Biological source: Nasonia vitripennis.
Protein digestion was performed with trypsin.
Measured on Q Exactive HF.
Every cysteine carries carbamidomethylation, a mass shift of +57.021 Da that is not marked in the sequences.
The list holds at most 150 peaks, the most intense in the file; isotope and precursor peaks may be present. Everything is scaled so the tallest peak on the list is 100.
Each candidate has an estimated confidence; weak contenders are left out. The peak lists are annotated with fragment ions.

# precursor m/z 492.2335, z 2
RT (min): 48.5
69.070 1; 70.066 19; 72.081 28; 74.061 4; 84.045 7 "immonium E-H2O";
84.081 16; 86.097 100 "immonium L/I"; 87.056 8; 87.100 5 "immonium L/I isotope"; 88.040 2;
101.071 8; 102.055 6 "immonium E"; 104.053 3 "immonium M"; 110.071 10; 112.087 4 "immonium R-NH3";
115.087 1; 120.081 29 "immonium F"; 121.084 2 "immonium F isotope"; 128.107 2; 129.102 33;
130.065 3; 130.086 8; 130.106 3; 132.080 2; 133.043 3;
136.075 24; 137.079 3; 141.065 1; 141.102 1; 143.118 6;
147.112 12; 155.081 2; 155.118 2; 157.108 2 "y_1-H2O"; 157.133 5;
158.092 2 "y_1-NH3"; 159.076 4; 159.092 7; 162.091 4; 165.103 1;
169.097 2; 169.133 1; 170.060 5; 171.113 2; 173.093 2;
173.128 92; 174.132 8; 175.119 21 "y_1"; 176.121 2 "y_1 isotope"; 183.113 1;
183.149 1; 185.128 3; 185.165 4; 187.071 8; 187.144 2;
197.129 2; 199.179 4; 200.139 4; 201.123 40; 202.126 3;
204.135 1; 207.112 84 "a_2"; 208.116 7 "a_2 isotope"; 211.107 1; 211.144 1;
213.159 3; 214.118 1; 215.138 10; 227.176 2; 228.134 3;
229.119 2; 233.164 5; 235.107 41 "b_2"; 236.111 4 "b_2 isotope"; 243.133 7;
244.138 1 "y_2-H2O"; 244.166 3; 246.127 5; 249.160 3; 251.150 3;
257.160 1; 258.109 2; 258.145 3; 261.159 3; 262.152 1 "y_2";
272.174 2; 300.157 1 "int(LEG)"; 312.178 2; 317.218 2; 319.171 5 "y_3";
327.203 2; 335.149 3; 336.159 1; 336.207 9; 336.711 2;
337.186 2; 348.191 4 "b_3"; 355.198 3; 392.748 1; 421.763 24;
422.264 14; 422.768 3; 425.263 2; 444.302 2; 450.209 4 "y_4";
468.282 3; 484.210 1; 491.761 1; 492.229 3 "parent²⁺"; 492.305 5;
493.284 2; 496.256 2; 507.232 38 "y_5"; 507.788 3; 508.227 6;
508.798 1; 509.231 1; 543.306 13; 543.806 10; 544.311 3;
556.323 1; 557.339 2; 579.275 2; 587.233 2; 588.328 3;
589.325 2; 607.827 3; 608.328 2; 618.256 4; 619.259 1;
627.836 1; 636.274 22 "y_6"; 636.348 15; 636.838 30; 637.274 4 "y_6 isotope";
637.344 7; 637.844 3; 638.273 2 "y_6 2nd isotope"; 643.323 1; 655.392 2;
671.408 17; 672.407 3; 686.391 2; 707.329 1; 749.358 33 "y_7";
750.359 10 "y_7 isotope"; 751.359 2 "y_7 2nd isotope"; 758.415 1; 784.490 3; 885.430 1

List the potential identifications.
1) SFLEGMGSR: 99%
Further peaks fit a co-eluting peptide: TVIPGTVIGK/2 at m/z 492.81, with 147.112 y_1, 201.123 b_2, 204.135 y_2, 317.218 y_3, 468.282 b_5, 671.408 y_7, 784.490 y_8